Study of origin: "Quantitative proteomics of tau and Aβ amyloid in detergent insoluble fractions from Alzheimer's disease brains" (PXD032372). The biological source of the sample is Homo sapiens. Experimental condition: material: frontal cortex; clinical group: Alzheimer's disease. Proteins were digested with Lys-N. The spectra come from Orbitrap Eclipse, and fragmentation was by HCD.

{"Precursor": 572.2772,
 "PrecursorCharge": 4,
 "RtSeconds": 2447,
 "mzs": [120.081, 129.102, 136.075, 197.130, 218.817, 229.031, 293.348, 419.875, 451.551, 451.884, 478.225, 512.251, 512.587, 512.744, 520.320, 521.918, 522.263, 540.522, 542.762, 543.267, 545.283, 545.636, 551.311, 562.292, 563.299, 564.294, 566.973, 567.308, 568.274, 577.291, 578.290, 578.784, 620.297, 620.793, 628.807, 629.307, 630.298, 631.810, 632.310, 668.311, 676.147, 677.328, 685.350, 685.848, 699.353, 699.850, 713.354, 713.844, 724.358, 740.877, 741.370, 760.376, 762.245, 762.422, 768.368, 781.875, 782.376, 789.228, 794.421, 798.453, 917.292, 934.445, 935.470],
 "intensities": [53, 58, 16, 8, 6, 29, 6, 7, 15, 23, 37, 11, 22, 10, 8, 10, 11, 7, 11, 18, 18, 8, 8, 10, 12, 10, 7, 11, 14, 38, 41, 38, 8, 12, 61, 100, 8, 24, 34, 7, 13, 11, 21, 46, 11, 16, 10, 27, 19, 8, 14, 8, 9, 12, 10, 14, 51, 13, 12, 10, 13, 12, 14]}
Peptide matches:
1) KREYEIDGRDYHFVSSRE (prob. 90%)
Modifications: none; Elemental formula: C99H148N30O33; Theoretical neutral mass: 2285.0825 Da; Mass error: -1.2 ppm; Cleavages seen: 6 of 17; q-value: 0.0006; Protein: Disks large homolog 4 (DLG4, P78352); Position in protein: 570-587; Measured neutral mass: 2285.080 Da; Order not fixed by the main ion series: K1-D7, G8-D10, S15-E18
Marked peaks: immonium F 120.08 | immonium Y 136.08 | y11^3 451.55 | y11^3 isotope 451.88 | y4 478.23 | y8^2 512.74 | y5 577.29 | b10^2 631.81 | b10^2 isotope 632.31 | y11-17^2 668.31 | b11^2 713.35 | y6 724.36 | b12^2 781.88 | y13-17^2 782.38 | b7 934.45